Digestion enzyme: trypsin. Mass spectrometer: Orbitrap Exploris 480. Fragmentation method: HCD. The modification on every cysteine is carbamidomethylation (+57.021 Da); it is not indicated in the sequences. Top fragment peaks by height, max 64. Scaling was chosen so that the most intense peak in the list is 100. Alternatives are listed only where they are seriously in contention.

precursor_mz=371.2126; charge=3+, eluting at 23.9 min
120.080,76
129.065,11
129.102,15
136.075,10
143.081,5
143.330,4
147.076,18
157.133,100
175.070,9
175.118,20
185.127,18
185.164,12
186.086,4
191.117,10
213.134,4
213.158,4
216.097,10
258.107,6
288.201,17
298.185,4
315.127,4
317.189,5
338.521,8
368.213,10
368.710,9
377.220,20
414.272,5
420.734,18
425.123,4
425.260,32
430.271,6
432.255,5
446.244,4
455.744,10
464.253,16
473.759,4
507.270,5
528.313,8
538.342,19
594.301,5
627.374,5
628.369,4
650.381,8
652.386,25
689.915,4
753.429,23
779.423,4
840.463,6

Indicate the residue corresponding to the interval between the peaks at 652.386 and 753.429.
A residue mass of 101.048, that of threonine (T), matches the observed gap of 101.043.

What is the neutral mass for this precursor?
1110.616 Da, obtained as 3 × (m/z − 1.00728).

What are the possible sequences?
AISSTNLHLR, near certain

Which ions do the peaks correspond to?
147.076 -> internal SS-CO; 157.133 -> a2; 175.070 -> internal SS; 175.118 -> y1; 185.127 -> b2; 213.134 -> y3^2; 216.097 -> internal TN; 288.201 -> y2; 368.213 -> y6-H2O^2; 368.710 -> y6-NH3^2; 377.220 -> y6^2; 420.734 -> y7^2; 425.260 -> y3; 464.253 -> y8^2; 538.342 -> y4; 652.386 -> y5; 753.429 -> y6; 840.463 -> y7

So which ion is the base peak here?
At m/z 157.133: a2, corresponding to the first 2 residues (AI), charge 1+, minus CO.

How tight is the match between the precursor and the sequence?
Since the calculated m/z is 371.2121, the error works out to +1.3 ppm.

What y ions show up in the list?
y1, y2, y3, y4, y5, y6, y7 and y8.